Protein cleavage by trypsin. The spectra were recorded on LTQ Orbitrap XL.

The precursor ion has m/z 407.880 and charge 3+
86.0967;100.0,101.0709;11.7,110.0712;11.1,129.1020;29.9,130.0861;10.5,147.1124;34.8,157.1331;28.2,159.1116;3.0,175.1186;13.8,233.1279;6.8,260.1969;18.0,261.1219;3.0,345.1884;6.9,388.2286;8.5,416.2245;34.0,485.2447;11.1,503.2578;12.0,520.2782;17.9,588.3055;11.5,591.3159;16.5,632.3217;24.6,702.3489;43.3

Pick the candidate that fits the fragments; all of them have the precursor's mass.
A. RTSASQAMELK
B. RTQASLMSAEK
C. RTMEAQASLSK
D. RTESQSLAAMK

The answer is A, RTSASQAMELK. How many b and y ions match? 8 for A, 1 for B, 1 for C and 1 for D.

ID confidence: 99%
Peak assignments: 86.10: imm(L/I), 101.07: imm(Q), 129.10: y1-H2O, 130.09: y1-NH3, 147.11: y1, 260.20: y2, 345.19: b3, 388.23: a4, 416.22: b4, 485.24: b5-H2O, 503.26: b5, 520.28: y4, 591.32: y5, 702.35: b7